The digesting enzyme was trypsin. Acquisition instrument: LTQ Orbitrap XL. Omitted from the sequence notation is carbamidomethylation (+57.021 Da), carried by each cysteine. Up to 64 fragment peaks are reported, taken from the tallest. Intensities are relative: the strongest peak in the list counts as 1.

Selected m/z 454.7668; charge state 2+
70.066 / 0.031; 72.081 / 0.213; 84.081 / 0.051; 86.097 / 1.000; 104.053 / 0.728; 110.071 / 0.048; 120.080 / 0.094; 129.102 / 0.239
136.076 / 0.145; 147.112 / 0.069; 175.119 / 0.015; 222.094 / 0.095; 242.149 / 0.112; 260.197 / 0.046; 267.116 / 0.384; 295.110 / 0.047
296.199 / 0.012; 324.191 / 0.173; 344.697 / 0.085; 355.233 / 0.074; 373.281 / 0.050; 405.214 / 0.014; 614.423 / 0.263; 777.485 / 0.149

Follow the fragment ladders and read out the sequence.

Precursor record: m/z 454.7668 | charge 2+ | neutral mass 907.519 Da.

y-ion series, C-terminus onward, starting at 19.018 (water plus a proton):
y1 147.112: +128.094 = K
y2 260.197: +113.085 = L/I
y3 373.281: +113.084 = L/I
y5 614.423: +241.142 = perhaps L/I + Q (order unknown)
y6 777.485: +163.062 = Y
Subtract the last y ion from the whole peptide (MH+): 131.04 = M

Together the steps give MY<241.142>LLK, with each open stretch written as its mass. L = Leu or Ile.

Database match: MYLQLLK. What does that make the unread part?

The gap of 241.142 is LQ, calculated 241.143.
The whole peptide comes to 907.520 Da, against 907.519 measured.

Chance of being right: 0.99
Peak annotations: {"y(1)": 147.112, "y(2)": 260.197, "y(3)": 373.281, "y(5)": 614.423, "y(6)": 777.485, "b(2)": 295.110, "y(1)-H2O": 129.102, "a(2)": 267.116, "internal-LQ": 242.149, "internal-LQL": 355.233, "internal-YLQ": 405.214, "imm K-NH3": 84.081, "imm L/I": 86.097, "imm M": 104.053, "imm Y": 136.076}